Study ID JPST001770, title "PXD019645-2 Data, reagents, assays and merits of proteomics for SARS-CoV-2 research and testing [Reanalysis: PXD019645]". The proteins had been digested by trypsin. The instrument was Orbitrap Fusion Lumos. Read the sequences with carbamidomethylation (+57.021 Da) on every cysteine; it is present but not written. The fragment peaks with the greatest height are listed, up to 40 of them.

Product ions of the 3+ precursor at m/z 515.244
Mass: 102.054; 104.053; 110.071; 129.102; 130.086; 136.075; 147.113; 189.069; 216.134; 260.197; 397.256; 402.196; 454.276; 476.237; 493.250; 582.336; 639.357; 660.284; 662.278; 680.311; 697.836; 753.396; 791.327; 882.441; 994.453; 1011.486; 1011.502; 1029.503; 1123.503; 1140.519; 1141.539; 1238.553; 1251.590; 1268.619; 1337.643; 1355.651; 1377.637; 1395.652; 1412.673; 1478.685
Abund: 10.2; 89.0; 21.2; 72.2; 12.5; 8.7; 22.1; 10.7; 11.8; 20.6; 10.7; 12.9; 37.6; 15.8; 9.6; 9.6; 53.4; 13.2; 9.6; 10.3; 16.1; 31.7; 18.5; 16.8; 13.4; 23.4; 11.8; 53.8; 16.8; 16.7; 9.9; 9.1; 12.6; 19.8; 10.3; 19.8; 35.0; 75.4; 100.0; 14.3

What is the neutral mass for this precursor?
A neutral mass of 1542.710 Da follows from (m/z − 1.00728) × 3.

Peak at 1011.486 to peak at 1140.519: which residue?
The gap amounts to 129.033; the matching residue is glutamate (E) at residue mass 129.043.

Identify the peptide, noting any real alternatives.
#1 MGSKEEENGQGHLK 0.99

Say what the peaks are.
102.05 = imm. E, 104.05 = imm. M, 110.07 = imm. H, 129.10 = y1-H2O+, 130.09 = y1-NH3+, 147.11 = y1+, 189.07 = b2+, 216.13 = int. SK, 260.20 = y2+, 397.26 = y3+, 402.20 = int. GSKE, 454.28 = y4+, 582.34 = y5+, 639.36 = y6+, 662.28 = b6+, 697.84 = y13-H2O++, 753.40 = y7+, 791.33 = b7+, 882.44 = y8+, 994.45 = y9-NH3+, 1011.49 = y9+, 1123.50 = y10-NH3+, 1140.52 = y10+, 1251.59 = y11-NH3+, 1268.62 = y11+, 1337.64 = y12-H2O+, 1355.65 = y12+, 1395.65 = y13-NH3+, 1412.67 = y13+

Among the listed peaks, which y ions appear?
y1, y2, y3, y4, y5, y6, y7, y8, y9, y10, y11, y12 and y13.

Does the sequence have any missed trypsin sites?
1: after K4.